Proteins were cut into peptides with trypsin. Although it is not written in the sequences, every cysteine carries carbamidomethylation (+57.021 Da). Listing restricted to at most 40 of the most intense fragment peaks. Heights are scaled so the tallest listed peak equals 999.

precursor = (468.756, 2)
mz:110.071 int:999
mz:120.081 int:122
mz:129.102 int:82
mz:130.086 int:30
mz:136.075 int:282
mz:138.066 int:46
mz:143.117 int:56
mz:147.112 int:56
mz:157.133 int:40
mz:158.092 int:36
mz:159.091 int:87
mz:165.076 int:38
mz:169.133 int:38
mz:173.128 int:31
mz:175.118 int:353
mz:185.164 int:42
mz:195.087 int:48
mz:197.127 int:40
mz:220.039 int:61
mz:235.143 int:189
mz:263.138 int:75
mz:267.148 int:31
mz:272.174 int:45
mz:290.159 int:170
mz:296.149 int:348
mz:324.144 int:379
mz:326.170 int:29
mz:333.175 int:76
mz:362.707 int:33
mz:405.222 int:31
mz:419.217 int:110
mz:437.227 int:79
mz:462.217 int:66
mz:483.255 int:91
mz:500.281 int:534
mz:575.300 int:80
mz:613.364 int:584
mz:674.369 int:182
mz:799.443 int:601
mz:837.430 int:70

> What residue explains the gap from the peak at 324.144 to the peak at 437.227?
Measured gap 113.083 versus residue mass 113.084: a match to leucine or isoleucine (L/I).

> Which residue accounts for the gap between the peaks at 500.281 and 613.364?
That is a gap of 113.083, so it matches leucine or isoleucine (L/I) (residue mass 113.084).

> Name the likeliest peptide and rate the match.
* HWIPVER (98%)

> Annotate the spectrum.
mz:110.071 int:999 imm H
mz:120.081 int:122 ?
mz:129.102 int:82 ?
mz:130.086 int:30 ?
mz:136.075 int:282 ?
mz:138.066 int:46 ?
mz:143.117 int:56 ?
mz:147.112 int:56 ?
mz:157.133 int:40 ?
mz:158.092 int:36 y1-NH3
mz:159.091 int:87 imm W
mz:165.076 int:38 ?
mz:169.133 int:38 internal-PV-CO
mz:173.128 int:31 ?
mz:175.118 int:353 y1
mz:185.164 int:42 ?
mz:195.087 int:48 ?
mz:197.127 int:40 internal-PV
mz:220.039 int:61 ?
mz:235.143 int:189 ?
mz:263.138 int:75 ?
mz:267.148 int:31 ?
mz:272.174 int:45 ?
mz:290.159 int:170 ?
mz:296.149 int:348 a2
mz:324.144 int:379 b2
mz:326.170 int:29 internal-PVE
mz:333.175 int:76 ?
mz:362.707 int:33 ?
mz:405.222 int:31 ?
mz:419.217 int:110 b3-H2O
mz:437.227 int:79 b3
mz:462.217 int:66 ?
mz:483.255 int:91 y4-NH3
mz:500.281 int:534 y4
mz:575.300 int:80 ?
mz:613.364 int:584 y5
mz:674.369 int:182 ?
mz:799.443 int:601 y6
mz:837.430 int:70 ?